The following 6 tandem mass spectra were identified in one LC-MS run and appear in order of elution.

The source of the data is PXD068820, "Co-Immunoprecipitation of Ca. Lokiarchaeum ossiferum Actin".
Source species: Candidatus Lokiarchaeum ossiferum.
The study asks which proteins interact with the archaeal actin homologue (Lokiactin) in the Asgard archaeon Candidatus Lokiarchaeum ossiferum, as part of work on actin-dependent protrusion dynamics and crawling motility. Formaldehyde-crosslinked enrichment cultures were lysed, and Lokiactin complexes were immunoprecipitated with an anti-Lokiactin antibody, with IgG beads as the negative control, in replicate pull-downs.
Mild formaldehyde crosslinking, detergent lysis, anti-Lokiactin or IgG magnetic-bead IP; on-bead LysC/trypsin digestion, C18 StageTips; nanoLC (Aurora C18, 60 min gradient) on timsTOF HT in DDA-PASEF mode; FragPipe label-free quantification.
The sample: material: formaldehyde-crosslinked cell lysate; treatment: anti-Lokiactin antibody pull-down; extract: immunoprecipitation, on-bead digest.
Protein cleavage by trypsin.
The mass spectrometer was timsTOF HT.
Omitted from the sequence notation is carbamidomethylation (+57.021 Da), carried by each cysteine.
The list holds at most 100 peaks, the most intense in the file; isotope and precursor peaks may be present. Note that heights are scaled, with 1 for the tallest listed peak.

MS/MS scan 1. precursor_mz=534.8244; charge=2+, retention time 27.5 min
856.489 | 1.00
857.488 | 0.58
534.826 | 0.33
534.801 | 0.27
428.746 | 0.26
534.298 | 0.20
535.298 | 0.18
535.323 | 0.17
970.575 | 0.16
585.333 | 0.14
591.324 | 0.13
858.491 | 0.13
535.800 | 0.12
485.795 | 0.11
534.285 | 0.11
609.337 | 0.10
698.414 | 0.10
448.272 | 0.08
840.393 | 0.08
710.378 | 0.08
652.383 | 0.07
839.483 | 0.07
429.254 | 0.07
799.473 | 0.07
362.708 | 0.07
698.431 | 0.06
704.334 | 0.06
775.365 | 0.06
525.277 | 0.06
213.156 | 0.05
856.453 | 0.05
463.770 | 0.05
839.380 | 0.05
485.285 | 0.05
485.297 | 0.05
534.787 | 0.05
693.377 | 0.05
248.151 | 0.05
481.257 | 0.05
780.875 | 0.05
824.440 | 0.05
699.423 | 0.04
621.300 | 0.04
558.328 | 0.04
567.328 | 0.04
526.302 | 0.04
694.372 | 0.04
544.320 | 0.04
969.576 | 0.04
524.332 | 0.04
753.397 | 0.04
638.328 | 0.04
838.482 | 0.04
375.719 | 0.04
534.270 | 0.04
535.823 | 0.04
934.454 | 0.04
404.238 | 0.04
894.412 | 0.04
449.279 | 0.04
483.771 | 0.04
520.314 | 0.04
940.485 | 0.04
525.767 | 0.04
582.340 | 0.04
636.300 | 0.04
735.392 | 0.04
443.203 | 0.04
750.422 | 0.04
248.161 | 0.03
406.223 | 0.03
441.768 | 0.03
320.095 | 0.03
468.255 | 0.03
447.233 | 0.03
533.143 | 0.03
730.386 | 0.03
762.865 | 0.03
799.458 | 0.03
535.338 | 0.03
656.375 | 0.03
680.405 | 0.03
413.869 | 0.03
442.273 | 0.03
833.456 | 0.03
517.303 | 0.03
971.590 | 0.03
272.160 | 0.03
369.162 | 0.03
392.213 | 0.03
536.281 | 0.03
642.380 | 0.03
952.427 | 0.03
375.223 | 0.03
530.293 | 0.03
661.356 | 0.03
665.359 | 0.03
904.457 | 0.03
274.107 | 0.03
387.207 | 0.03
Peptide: VIGTLHSITK
Posterior probability: 0.99
Mods: none | Monoisotopic mass: 1067.6339 Da | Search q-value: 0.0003 | Organism: Candidatus Lokiarchaeum | Observed mass: 1067.634 Da
Fragment matches:
213.156,b2+
248.161,y2+
272.160,IGT internal
428.746,y8++
448.272,y4+
449.279,y4+ isotope
485.285,y9++
526.302,precursor-NH3++
534.826,precursor++
535.323,precursor++ isotope
535.823,precursor++ 2nd isotope
567.328,y5-H2O+
585.333,y5+
680.405,y6-H2O+
698.414,y6+
699.423,y6+ isotope
799.473,y7+
838.482,y8-H2O+
856.489,y8+
857.488,y8+ isotope
858.491,y8+ 2nd isotope
969.576,y9+

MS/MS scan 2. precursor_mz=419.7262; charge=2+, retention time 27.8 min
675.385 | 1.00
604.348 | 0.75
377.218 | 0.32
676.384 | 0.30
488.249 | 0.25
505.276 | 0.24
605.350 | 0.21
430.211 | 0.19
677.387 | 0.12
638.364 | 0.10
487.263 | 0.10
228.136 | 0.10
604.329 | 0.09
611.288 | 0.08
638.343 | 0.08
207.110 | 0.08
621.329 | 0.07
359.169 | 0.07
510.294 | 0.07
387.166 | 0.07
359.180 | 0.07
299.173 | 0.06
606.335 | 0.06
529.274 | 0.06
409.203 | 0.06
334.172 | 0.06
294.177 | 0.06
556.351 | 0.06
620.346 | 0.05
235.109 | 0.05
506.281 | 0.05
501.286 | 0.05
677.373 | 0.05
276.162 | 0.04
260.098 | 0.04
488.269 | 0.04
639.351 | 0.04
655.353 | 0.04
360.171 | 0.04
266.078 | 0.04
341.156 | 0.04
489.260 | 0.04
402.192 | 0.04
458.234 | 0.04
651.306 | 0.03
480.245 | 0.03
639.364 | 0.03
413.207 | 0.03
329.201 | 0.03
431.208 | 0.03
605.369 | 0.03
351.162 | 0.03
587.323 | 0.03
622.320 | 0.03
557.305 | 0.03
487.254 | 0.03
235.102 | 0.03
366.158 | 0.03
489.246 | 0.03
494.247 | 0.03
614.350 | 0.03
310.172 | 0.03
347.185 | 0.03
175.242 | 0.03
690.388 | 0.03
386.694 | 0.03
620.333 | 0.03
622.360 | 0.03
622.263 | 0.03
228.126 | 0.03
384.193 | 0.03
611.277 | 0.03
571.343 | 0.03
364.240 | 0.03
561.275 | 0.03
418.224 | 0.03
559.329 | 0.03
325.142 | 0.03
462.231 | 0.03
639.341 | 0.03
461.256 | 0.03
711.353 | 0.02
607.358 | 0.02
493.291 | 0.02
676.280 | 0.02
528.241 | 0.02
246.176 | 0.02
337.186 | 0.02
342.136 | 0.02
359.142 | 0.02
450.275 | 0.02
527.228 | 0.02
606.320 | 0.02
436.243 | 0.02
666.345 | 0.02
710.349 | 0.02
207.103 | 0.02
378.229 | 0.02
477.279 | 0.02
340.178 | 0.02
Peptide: YAVQMVK
Posterior probability: 0.95
Mods: none | Monoisotopic mass: 837.4419 Da | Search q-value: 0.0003 | Organism: Candidatus Lokiarchaeum | Observed mass: 837.438 Da
Fragment matches:
207.110,a2+
235.109,b2+
246.176,y2+
334.172,b3+
359.169,VQM internal
360.171,VQM internal isotope
377.218,y3+
430.211,AVQM internal
462.231,b4+
487.263,y4-H2O+
488.249,y4-NH3+
488.269,y4-H2O+ isotope
505.276,y4+
506.281,y4+ isotope
587.323,y5-NH3+
604.348,y5+
605.350,y5+ isotope
675.385,y6+
676.384,y6+ isotope
677.387,y6+ 2nd isotope

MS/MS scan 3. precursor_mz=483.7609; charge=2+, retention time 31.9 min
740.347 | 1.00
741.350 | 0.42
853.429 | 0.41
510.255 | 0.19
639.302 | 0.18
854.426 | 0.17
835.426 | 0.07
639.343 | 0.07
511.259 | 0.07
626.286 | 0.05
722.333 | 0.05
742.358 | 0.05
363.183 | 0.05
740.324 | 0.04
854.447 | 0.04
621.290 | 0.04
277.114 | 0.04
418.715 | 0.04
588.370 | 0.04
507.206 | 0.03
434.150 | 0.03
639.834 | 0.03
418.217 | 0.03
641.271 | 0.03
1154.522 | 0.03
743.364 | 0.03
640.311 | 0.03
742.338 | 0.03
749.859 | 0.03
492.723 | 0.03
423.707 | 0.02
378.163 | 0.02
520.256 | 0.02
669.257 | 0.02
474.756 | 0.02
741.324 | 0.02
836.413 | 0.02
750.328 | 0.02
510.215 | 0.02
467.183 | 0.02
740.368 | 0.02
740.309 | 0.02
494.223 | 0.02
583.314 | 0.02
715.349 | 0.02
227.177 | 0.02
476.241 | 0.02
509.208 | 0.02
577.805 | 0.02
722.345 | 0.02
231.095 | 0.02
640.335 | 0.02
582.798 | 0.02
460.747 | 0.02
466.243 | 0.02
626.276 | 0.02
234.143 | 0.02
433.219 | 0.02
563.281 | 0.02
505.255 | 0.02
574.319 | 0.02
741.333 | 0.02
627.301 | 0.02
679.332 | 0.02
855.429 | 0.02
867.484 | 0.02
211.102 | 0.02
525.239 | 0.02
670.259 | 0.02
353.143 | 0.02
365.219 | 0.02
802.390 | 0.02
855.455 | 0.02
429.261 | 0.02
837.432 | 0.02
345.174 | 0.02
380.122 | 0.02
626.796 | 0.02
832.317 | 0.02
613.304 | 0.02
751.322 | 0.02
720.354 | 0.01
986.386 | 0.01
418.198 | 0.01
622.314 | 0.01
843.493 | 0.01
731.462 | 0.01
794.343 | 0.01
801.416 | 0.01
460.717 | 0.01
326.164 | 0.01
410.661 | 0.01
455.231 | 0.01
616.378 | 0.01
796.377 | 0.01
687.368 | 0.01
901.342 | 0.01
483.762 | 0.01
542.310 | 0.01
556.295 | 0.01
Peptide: ILTEFESK
Posterior probability: 0.99
Mods: none | Monoisotopic mass: 965.5070 Da | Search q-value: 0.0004 | Organism: Candidatus Lokiarchaeum | Observed mass: 965.507 Da
Fragment matches:
227.177,b2+
231.095,TE internal
234.143,y2+
345.174,y3-H2O+
363.183,y3+
378.163,TEF internal
418.217,y7-H2O++
474.756,precursor-H2O++
483.762,precursor++
507.206,TEFE internal
510.255,y4+
511.259,y4+ isotope
621.290,y5-H2O+
639.302,y5+
640.311,y5+ isotope
722.333,y6-H2O+
740.347,y6+
802.390,b7-H2O+
835.426,y7-H2O+
836.413,y7-NH3+
853.429,y7+
854.426,y7+ isotope
855.429,y7+ 2nd isotope

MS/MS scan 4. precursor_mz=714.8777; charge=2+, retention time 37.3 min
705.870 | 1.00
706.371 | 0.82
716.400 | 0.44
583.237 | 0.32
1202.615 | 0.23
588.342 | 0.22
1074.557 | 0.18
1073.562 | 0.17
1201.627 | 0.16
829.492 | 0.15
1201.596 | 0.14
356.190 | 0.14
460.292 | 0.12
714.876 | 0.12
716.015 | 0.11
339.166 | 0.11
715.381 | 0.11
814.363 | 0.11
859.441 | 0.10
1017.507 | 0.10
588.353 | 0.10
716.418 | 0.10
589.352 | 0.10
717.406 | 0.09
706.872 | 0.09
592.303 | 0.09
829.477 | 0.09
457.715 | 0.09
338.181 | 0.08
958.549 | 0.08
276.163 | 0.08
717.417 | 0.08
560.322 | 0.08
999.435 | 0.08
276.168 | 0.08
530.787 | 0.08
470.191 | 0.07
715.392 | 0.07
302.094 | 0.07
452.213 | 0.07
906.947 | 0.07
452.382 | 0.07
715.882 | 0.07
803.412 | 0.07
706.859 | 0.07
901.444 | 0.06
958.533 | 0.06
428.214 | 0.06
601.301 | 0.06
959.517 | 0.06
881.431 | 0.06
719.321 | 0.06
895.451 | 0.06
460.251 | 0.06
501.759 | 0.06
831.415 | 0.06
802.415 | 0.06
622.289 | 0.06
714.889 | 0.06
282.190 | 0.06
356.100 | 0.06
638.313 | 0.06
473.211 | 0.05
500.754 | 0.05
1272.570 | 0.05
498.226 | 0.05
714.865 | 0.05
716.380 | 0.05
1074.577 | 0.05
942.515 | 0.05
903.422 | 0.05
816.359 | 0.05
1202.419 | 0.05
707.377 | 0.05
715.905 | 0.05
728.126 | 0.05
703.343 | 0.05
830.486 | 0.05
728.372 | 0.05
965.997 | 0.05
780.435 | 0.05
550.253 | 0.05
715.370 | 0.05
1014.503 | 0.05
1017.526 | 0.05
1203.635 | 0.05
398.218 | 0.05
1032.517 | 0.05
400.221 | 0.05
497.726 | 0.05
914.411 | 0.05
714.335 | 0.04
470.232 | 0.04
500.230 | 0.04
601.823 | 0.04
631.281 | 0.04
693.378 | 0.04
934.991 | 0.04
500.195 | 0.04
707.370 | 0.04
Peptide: QVQDEIQQAITR
Posterior probability: 0.99
Mods: none | Monoisotopic mass: 1427.7369 Da | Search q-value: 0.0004 | Organism: Candidatus Lokiarchaeum | Observed mass: 1427.741 Da
Fragment matches:
276.168,y2+
338.181,b3-H2O+
339.166,b3-NH3+
356.190,b3+
460.292,y4+
583.237,b5-NH3+
588.342,y5+
592.303,y10-H2O++
601.301,y10++
705.870,precursor-H2O++
706.371,precursor-H2O++ isotope
706.872,precursor-H2O++ 2nd isotope
707.370,precursor-H2O++ 3rd isotope
707.377,precursor-H2O++ 3rd isotope
714.876,precursor++
715.381,precursor++ isotope
715.882,precursor++ 2nd isotope
716.380,precursor++ 3rd isotope
829.492,y7+
958.533,y8+
1073.562,y9+
1074.557,y9+ isotope
1201.627,y10+

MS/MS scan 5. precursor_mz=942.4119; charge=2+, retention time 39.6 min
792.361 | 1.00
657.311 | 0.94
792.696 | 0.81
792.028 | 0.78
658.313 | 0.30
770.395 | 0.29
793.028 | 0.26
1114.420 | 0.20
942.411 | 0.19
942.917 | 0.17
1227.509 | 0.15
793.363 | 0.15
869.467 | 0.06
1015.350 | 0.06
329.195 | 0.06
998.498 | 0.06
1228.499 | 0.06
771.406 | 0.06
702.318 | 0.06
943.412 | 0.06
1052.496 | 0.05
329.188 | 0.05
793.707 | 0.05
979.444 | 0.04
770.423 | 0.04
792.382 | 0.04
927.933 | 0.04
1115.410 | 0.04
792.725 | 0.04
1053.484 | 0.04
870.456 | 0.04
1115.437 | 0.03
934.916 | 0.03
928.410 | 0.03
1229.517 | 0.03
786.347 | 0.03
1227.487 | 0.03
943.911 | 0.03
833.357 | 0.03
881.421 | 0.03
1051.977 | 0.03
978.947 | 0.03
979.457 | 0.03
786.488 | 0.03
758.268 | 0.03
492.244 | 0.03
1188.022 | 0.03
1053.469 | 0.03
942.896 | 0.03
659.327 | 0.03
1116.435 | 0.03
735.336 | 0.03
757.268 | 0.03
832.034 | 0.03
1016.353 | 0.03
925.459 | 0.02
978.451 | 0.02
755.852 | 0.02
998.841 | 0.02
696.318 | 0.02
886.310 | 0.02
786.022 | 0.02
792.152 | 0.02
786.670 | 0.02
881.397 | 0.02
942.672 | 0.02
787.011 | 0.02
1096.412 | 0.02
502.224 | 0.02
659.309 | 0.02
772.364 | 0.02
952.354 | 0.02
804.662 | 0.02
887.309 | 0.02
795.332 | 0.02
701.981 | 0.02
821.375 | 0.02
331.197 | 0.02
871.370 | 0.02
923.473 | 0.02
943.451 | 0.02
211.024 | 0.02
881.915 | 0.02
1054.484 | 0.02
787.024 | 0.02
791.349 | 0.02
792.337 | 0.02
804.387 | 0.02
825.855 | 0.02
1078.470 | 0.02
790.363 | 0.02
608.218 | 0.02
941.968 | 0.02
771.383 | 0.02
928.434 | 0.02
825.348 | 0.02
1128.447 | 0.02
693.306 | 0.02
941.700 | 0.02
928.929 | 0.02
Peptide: AYYDEDEEVLPCAPGR
Posterior probability: 0.90
Mods: only the fixed ones | Monoisotopic mass: 1882.8043 Da | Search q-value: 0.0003 | Organism: Candidatus Lokiarchaeum | Observed mass: 1882.809 Da
Fragment matches:
329.195,y3+
657.311,y6+
658.313,y6+ isotope
757.268,b6+
770.395,y7+
771.406,y7+ isotope
825.348,y14++
825.855,y14++ isotope
869.467,y8+
886.310,b7+
887.309,b7+ isotope
942.411,precursor++
942.917,precursor++ isotope
943.412,precursor++ 2nd isotope
943.911,precursor++ 3rd isotope
998.498,y9+
1015.350,b8+
1016.353,b8+ isotope
1096.412,b9-H2O+
1114.420,b9+
1227.509,b10+

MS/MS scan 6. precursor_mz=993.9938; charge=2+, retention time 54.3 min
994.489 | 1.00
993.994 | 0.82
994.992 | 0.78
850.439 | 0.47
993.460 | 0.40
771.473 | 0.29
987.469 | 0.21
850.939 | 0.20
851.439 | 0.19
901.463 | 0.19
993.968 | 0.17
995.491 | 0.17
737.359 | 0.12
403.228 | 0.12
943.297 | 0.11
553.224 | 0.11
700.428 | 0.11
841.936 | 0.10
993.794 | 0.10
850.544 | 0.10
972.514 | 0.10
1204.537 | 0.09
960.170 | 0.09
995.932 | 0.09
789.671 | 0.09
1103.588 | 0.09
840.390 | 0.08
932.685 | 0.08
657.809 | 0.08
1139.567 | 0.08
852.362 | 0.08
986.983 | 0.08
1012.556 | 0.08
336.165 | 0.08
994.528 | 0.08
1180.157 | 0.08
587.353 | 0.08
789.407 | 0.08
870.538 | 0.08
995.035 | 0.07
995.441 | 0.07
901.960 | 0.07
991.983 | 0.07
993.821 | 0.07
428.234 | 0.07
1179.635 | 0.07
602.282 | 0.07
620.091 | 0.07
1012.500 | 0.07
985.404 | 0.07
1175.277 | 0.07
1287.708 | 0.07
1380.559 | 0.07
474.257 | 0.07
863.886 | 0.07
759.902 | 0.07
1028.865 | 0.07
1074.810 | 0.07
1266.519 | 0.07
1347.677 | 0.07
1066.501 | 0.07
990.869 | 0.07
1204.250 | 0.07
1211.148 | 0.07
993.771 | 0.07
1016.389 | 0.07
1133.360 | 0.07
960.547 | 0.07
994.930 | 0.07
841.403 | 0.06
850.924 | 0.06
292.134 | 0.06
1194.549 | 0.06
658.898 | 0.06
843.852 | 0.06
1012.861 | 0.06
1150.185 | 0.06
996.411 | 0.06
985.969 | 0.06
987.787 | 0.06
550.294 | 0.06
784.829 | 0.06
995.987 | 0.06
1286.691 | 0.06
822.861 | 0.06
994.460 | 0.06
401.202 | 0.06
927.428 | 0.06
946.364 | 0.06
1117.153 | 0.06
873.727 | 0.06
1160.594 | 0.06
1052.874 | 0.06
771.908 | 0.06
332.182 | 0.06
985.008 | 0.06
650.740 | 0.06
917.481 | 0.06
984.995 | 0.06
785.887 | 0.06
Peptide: GETPNAMDEATVAILAAQGK
Posterior probability: 0.90
Mods: none | Monoisotopic mass: 1985.9728 Da | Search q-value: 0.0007 | Organism: Candidatus Lokiarchaeum | Observed mass: 1985.973 Da
Fragment matches:
401.202,EATV internal
403.228,y4+
474.257,y5+
553.224,b6-NH3+
587.353,y6+
700.428,y7+
771.473,y8+
841.936,y17-NH3++
850.439,y17++
850.939,y17++ isotope
851.439,y17++ 2nd isotope
870.538,y9+
984.995,precursor-H2O++
993.994,precursor++
994.489,precursor++ isotope
994.992,precursor++ 2nd isotope
995.491,precursor++ 3rd isotope
1016.389,b10+
1286.691,y13+